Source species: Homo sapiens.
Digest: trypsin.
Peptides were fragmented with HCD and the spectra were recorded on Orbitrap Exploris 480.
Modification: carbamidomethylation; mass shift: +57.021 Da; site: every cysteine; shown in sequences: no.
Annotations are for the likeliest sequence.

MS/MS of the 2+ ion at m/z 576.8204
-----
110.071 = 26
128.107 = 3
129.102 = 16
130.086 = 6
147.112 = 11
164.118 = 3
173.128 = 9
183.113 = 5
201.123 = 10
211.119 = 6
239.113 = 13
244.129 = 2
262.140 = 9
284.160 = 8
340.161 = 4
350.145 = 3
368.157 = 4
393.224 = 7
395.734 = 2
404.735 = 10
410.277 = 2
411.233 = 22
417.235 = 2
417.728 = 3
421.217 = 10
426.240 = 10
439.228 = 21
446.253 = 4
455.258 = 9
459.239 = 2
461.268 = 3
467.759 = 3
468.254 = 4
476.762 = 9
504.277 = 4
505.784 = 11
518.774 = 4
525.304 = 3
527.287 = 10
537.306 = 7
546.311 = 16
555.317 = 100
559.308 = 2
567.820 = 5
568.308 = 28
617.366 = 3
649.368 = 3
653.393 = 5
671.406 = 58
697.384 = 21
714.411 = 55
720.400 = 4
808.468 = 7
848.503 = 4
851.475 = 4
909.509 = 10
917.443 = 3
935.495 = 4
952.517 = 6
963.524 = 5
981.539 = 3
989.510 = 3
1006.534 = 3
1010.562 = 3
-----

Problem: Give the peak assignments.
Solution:
m/z 147.112: y1+ +K
m/z 262.140: y2+ +D
m/z 504.277: y4+ +AK[Carbamyl]
m/z 617.366: y5+ +L
m/z 714.411: y6+ +P
m/z 851.475: y7+ +H
m/z 426.240: y7++
m/z 952.517: y8+ +T
m/z 476.762: y8++
m/z 527.287: y9++ +T
m/z 201.123: b2+ +VT
m/z 439.228: b4+ +TH
m/z 649.368: b6+ +PL
m/z 720.400: b7+ +A
m/z 446.253: b8++ +K[Carbamyl]
m/z 1006.534: b9+ +D
m/z 129.102: y1-H2O+
m/z 130.086: y1-NH3+
m/z 244.129: y2-H2O+
m/z 697.384: y6-NH3+
m/z 417.235: y7-H2O++
m/z 417.728: y7-NH3++
m/z 935.495: y8-NH3+
m/z 467.759: y8-H2O++
m/z 468.254: y8-NH3++
m/z 518.774: y9-NH3++
m/z 183.113: b2-H2O+
m/z 284.160: b3-H2O+
m/z 421.217: b4-H2O+
m/z 989.510: b9-NH3+
m/z 173.128: a2+
m/z 411.233: a4+
m/z 567.820: p-H2O++
m/z 568.308: p-NH3++
m/z 211.119: internal TH-CO
m/z 239.113: internal TH
m/z 340.161: internal TTH
m/z 110.071: immonium H

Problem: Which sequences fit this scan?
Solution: VTTHPLAK[Carbamyl]DK
Reliability: strong, 90%
Next best: none